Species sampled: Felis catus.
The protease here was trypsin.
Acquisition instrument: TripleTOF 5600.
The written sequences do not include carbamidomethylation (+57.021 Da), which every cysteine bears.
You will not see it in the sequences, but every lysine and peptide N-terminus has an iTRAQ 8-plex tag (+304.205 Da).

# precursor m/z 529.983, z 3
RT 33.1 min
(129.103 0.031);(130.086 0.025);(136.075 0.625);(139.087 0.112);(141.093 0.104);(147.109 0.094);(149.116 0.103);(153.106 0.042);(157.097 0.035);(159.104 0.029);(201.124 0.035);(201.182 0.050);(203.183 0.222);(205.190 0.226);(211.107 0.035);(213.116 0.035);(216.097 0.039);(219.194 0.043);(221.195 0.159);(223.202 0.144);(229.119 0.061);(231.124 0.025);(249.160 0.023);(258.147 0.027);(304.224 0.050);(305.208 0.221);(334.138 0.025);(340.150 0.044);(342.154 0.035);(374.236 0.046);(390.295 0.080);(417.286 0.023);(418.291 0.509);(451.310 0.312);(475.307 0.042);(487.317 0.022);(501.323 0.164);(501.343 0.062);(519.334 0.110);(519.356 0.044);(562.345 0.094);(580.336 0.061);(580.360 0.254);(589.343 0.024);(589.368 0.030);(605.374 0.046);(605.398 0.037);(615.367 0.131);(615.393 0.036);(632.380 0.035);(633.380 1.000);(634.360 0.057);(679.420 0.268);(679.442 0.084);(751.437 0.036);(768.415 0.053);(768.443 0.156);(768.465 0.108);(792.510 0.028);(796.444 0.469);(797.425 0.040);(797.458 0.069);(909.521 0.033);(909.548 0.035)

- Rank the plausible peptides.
  ITNYIVEK, probability 0.99

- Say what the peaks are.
  136.075: Y immonium, 216.097: int. TN, 305.208: cleaved tag, 390.295: a1, 418.291: b1, 451.310: y1, 501.343: b2-H2O, 519.334: b2, 562.345: y2-H2O, 580.360: y2, 605.398: a3, 615.367: b3-H2O, 633.380: b3, 679.420: y3, 768.443: a4, 792.510: y4, 796.444: b4, 909.548: b5

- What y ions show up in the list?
  y1, y2, y3 and y4.